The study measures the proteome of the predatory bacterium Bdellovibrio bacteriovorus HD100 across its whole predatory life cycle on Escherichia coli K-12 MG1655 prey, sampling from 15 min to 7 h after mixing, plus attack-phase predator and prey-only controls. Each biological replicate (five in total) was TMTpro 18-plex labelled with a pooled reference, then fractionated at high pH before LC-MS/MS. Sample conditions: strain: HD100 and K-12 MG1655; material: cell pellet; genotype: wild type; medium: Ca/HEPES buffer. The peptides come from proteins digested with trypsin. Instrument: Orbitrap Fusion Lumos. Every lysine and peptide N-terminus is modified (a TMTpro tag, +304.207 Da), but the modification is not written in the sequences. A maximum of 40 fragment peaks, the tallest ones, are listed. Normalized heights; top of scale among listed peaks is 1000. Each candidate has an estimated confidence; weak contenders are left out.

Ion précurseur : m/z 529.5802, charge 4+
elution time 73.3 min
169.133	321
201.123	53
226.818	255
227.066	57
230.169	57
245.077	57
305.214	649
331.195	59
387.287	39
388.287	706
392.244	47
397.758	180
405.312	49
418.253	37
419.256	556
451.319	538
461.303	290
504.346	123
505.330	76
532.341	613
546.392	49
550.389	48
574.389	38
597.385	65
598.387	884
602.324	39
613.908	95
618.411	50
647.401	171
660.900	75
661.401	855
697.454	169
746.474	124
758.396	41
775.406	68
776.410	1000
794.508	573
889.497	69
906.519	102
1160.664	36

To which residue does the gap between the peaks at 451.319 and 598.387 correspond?
The interval measures 147.068 and matches phenylalanine (F), residue mass 147.068.

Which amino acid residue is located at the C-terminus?
Lysine, i.e. K.

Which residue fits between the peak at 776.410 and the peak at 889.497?
They sit 113.087 apart, and that matches leucine or isoleucine (L/I) (residue mass 113.084).

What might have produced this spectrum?
NIEDIKPVFK - 0.99

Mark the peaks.
227.066 [internal ED-H2O] | 245.077 [internal ED] | 305.214 [cleaved tag] | 397.758 [y4^2] | 419.256 [b1] | 451.319 [y1] | 504.346 [a2] | 532.341 [b2] | 546.392 [internal IK] | 598.387 [y2] | 613.908 [y5^2] | 661.401 [b6^2] | 697.454 [y3] | 758.396 [b4-H2O] | 776.410 [b4] | 794.508 [y4] | 889.497 [b5]

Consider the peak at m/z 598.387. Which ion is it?
m/z 598.387 = y2; the last 2 residues (FK), charge 1+.

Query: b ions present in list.
b1, b2, b4, b5 and b6.

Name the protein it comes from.
Sodium/glutamate symporter (gltS, Q6MJZ3), residues 255 to 264.

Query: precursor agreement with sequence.
That is an error of -0.2 ppm, since the calculated m/z is 529.5803.